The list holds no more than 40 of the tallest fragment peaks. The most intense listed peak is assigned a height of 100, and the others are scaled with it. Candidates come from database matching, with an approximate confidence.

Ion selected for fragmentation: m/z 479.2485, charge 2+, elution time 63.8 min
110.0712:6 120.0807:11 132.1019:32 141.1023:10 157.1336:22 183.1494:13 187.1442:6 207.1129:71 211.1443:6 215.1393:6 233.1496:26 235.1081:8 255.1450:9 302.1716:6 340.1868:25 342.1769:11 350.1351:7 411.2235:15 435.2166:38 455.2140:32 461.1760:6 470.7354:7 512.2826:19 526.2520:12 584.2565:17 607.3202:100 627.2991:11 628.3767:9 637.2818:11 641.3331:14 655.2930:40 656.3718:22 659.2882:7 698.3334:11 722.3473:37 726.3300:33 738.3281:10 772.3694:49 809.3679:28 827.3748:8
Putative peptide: APLEDEATL-[-0.9840]
P(correct): 99%
Molecular formula: C41H68N10O16
Bonds covered: 5 of 8
Protein's organism: Homo sapiens
Neutral mass: 956.482 Da
Identified fragments: a2 (141.1023); internal-PLE (340.1868); b4 (411.2235); internal-PLED (455.2140); precursor-17^2 (470.7354); b5 (526.2520); internal-PLEDE (584.2565); a6 (627.2991); b6-18 (637.2818); b6 (655.2930); a7 (698.3334); b7 (726.3300); b8-18 (809.3679); b8 (827.3748)

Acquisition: Origin (species): Homo sapiens. No protease was used to prepare these peptides. Acquisition instrument: Orbitrap Ascend.